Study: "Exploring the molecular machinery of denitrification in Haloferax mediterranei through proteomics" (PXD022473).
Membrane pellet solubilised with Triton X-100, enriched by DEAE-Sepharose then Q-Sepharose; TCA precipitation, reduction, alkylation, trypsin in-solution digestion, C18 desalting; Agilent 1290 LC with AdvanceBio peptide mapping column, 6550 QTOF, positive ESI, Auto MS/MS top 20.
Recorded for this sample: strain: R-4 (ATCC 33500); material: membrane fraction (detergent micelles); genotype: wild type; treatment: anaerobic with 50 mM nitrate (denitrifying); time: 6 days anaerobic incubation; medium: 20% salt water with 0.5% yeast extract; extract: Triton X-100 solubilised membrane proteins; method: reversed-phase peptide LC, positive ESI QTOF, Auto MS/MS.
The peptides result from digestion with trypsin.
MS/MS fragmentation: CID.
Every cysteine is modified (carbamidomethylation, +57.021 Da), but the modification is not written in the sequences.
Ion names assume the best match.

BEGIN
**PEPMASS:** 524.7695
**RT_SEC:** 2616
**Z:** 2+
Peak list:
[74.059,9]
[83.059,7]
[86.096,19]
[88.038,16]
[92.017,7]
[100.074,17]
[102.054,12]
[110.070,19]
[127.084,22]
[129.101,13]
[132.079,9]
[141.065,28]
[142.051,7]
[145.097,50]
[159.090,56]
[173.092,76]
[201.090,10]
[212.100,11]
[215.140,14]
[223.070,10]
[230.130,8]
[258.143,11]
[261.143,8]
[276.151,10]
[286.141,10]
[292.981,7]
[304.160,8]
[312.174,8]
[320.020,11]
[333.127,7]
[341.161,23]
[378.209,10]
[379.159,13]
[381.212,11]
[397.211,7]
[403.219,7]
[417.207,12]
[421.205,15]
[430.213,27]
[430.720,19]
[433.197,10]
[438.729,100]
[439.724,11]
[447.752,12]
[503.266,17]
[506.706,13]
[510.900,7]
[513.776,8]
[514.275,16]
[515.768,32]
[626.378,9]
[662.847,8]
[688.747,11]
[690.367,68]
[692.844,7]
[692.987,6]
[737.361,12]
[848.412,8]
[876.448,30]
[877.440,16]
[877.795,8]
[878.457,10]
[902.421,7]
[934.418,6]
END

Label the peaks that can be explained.
276.151 [y2]; 690.367 [y6]; 876.448 [y7]; 438.729 [y7^2]; 173.092 [b2]; 430.213 [b4]; 902.421 [b8]; 129.101 [y1-18]; 258.143 [y2-18]; 341.161 [b3-18]; 145.097 [a2]; 515.768 [precursor-18^2]; 215.140 [internal TI]; 74.059 [immonium T]; 86.096 [immonium L/I]; 159.090 [immonium W]

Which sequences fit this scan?
- ATWAETIEK (99%)

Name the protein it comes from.
Lactate permease (lctP, I3R5I2), residues 407 to 415 (shared; other genes: 1).